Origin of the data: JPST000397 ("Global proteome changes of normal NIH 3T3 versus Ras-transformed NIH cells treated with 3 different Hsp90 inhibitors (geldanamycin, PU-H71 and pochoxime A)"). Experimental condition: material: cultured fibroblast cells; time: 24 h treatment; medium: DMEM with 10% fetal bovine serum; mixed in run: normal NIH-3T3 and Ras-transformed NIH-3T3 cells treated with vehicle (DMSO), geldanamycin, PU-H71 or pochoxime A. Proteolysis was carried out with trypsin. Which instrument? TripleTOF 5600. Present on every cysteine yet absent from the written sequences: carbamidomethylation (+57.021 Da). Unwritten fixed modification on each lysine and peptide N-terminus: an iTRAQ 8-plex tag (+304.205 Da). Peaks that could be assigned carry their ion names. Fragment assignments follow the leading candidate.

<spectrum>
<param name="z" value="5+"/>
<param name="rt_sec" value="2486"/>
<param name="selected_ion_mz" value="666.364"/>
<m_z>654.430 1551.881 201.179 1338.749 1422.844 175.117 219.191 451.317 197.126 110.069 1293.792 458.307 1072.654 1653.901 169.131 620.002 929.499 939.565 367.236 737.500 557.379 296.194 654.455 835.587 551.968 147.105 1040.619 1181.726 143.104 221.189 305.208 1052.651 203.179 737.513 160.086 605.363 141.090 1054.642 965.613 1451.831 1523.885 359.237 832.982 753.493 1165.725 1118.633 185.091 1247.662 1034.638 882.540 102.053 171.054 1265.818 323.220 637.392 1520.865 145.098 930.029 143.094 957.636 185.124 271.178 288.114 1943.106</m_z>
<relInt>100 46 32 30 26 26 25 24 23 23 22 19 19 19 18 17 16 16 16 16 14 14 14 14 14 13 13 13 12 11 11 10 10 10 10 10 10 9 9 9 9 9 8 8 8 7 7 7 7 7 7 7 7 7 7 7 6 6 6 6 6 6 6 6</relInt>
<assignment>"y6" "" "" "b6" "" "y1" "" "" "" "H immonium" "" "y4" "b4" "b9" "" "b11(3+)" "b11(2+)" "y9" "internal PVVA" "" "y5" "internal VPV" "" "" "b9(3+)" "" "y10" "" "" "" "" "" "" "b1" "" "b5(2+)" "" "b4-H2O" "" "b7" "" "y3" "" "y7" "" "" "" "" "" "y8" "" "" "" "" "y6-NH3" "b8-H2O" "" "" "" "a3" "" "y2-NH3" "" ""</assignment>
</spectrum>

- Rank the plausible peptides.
  KTFSHELSDFGLESTTGEVPVVAIR - high